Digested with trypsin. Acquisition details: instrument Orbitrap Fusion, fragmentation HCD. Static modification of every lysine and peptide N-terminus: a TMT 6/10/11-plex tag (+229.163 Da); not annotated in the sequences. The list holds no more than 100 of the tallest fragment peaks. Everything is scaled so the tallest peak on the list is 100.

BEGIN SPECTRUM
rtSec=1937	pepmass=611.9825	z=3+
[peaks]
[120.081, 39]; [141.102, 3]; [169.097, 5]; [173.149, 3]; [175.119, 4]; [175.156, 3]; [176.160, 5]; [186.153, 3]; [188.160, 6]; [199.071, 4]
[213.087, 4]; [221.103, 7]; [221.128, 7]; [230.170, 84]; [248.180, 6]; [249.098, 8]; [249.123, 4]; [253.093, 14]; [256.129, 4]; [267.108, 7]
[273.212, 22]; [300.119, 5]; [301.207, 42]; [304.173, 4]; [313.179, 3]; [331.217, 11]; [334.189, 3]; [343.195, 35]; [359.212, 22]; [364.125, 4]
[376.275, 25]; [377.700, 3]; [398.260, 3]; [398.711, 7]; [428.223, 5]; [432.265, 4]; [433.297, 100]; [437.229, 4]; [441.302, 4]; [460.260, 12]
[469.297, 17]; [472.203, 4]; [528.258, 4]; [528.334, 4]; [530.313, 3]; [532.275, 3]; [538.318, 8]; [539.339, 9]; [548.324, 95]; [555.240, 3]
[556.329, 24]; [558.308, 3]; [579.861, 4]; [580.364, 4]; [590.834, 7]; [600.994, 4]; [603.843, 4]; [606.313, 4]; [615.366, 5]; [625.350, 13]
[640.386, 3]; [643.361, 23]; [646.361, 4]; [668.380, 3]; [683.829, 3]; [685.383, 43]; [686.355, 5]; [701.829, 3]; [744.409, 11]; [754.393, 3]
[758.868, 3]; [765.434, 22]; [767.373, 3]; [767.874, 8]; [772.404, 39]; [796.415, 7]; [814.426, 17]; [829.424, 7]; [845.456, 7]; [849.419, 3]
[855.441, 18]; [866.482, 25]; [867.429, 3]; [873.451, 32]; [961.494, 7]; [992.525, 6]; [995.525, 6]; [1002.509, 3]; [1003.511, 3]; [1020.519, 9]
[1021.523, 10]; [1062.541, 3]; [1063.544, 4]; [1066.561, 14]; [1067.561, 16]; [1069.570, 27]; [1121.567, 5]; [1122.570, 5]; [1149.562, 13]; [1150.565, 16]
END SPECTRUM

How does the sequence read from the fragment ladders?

Since the precursor at m/z 611.9825 has charge 3+, its neutral mass is 1832.926 Da.

Beginning at water plus a proton (19.018), read the y ions from the C-terminus:
y1 376.275: +357.257 = K(+229.16)
y2 433.297: +57.022 = G
y3 548.324: +115.027 = D
y4 685.383: +137.059 = H
y5 814.426: +129.043 = E
y6 961.494: +147.068 = F
y7 1062.541: +101.047 = T
What remains between the final y ion and the whole peptide (MH+)? 771.39 = a gap of unknown composition

The b series goes from the N-terminus, and its starting value is a proton (1.007):
b1 301.207: +300.200 = A with the terminal +229.16
b2 398.260: +97.053 = P
b3 469.297: +71.037 = A
b4 556.329: +87.032 = S
b5 643.361: +87.032 = S
b6 772.404: +129.043 = E
b7 873.451: +101.047 = T
b8 1020.519: +147.068 = F
b9 1149.562: +129.043 = E

The peptide comes out as APASSETFEHDGK, calculated mass 1832.931 Da.

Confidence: secure, 99%
Assignments: 120.081 -> F immonium, 141.102 -> int PA-CO, 169.097 -> int PA, 221.128 -> int TF-CO, 230.170 -> tag ion, 249.098 -> int EH-H2O, 249.123 -> int TF, 253.093 -> int HD, 256.129 -> int PAS, 267.108 -> int EH, 273.212 -> a1, 301.207 -> b1, 334.189 -> y4-H2O^2, 343.195 -> y4^2, 376.275 -> y1, 398.260 -> b2, 398.711 -> y5-H2O^2, 433.297 -> y2, 441.302 -> a3, 469.297 -> b3, 472.203 -> int PASSE, 528.334 -> a4, 530.313 -> y3-H2O, 538.318 -> b4-H2O, 548.324 -> y3, 556.329 -> b4, 606.313 -> precursor-NH3^3, 615.366 -> a5, 625.350 -> b5-H2O, 643.361 -> b5, 685.383 -> y4, 744.409 -> a6, 754.393 -> b6-H2O, 767.373 -> y12^2, 772.404 -> b6, 796.415 -> y5-H2O, 814.426 -> y5, 845.456 -> a7, 855.441 -> b7-H2O, 873.451 -> b7, 961.494 -> y6, 992.525 -> a8, 1002.509 -> b8-H2O, 1003.511 -> b8-H2O+i, 1020.519 -> b8, 1021.523 -> b8+i, 1062.541 -> y7, 1063.544 -> y7+i, 1121.567 -> a9, 1122.570 -> a9+i, 1149.562 -> b9, 1150.565 -> b9+i